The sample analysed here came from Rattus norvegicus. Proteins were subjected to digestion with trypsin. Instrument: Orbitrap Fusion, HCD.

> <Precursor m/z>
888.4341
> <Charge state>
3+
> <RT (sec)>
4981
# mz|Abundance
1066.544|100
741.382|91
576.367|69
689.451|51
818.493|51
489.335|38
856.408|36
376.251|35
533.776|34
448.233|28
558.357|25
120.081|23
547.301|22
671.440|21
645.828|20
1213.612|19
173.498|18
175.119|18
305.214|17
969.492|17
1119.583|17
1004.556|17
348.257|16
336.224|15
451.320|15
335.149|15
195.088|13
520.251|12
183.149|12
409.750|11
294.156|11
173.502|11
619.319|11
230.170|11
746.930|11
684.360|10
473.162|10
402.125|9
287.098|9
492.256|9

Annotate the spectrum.
175.119 is y(1) | 335.149 is y(2) | 448.233 is y(3) | 547.301 is y(4) | 684.360 is y(5) | 741.382 is y(6) | 856.408 is y(7) | 969.492 is y(8) | 1066.544 is y(9) | 533.776 is y(9)²⁺ | 1213.612 is y(10) | 376.251 is b(1) | 489.335 is b(2) | 576.367 is b(3) | 689.451 is b(4) | 818.493 is b(5) | 1004.556 is b(7) | 1119.583 is b(8) | 558.357 is b(3)-H2O | 671.440 is b(4)-H2O | 348.257 is a(1) | 195.088 is internal GH | 287.098 is internal DNG | 294.156 is internal GHV | 402.125 is internal DDNG | 520.251 is internal PLDGH | 619.319 is internal PLDGHV | 120.081 is imm. F | 305.214 is tag ion

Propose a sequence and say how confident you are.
{"[TMTpro]-ALSIEADDNGC[Carbamidomethyl]FPLDGHVLC[Carbamidomethyl]R": 0.99}